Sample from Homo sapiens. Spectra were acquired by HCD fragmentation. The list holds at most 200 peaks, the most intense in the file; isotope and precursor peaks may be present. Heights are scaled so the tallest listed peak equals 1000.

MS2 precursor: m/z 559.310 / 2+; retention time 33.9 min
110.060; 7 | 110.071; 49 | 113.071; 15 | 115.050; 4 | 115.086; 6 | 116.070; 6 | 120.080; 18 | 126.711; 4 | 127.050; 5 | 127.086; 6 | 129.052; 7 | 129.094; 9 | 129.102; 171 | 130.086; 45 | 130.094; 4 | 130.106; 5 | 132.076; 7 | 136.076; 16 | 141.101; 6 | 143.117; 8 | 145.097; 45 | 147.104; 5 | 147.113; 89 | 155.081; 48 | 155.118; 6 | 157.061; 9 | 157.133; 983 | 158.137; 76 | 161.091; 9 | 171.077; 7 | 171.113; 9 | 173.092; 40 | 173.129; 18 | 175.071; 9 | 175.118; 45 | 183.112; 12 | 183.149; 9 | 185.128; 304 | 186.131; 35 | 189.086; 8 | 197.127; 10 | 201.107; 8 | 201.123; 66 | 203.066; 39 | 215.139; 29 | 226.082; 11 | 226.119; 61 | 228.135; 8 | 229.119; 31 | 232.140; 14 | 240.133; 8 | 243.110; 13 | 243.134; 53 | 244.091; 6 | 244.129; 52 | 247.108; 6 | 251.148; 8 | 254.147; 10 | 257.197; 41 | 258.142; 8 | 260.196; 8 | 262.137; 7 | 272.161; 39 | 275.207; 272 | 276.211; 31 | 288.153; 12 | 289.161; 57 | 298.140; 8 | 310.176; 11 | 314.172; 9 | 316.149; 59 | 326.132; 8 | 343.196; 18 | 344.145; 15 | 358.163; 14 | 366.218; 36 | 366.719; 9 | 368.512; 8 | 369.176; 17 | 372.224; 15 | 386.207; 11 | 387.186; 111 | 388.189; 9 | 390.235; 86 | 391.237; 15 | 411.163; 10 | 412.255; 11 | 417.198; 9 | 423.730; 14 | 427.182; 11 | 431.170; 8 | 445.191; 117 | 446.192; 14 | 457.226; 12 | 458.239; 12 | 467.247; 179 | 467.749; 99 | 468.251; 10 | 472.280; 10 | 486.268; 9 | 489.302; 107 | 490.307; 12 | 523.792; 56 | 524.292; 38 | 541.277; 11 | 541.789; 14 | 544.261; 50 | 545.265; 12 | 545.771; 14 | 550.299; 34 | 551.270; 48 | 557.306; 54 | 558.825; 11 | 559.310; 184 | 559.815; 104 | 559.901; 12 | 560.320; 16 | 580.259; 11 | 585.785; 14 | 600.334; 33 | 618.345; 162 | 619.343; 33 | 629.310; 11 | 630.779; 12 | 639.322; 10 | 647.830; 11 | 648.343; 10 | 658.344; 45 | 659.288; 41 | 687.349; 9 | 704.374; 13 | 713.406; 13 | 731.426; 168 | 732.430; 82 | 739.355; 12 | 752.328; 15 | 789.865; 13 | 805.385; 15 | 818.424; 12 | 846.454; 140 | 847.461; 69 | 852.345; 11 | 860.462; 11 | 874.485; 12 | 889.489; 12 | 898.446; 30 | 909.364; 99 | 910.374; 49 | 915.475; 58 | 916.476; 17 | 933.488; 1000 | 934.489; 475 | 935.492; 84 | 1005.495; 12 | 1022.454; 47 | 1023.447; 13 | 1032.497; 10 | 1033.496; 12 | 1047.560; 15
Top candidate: AISDIEVDKK (high)
Chemical formula: C48H84N12O18; Theoretical neutral mass: 1116.6027 Da; Intensity explained: 80%; Protein: Valine--tRNA ligase (VARS1, P26640); Taxon: Homo sapiens; Neutral mass: 1116.605 Da
Peak identities: 129.102: y1-H2O, 130.086: y1-NH3, 130.106: y1-H2O 13C, 147.113: y1, 157.133: a2, 158.137: a2 13C, 173.129: internal-IS-CO, 175.071: internal-SD-CO, 183.112: internal-IS-H2O, 185.128: b2, 186.131: b2 13C, 201.123: internal-IS, 203.066: internal-SD, 215.139: internal-IE-CO, 229.119: internal-DI, 243.134: internal-IE, 244.129: internal-DK, 254.147: b3-H2O, 257.197: y2-H2O, 272.161: b3, 275.207: y2, 276.211: y2 13C, 298.140: internal-ISD-H2O, 316.149: internal-ISD, 326.132: internal-EVD-H2O, 343.196: internal-VDK, 344.145: internal-EVD, 358.163: internal-DIE, 366.218: y6^2+, 366.719: y6^2+ 13C, 369.176: b4-H2O, 372.224: y3-H2O, 387.186: b4, 388.189: b4 13C, 390.235: y3, 391.237: y3 13C, 423.730: y7^2+, 445.191: internal-SDIE, 446.192: internal-SDIE 13C, 457.226: internal-DIEV, 458.239: y8-H2O^2+, 467.247: y8^2+, 467.749: y8^2+ 13C, 468.251: y8^2+ 13C2, 472.280: y4-NH3, 489.302: y4, 490.307: y4 13C, 523.792: y9^2+, 524.292: y9^2+ 13C, 550.299: precursor-H2O^2+, 559.310: precursor^2+, 559.815: precursor^2+ 13C, 560.320: precursor^2+ 13C2, 600.334: y5-H2O, 618.345: y5, 619.343: y5 13C, 629.310: b6, 731.426: y6, 732.430: y6 13C, 846.454: y7, 847.461: y7 13C, 915.475: y8-H2O, 916.476: y8-H2O 13C, 933.488: y8, 934.489: y8 13C, 935.492: y8 13C2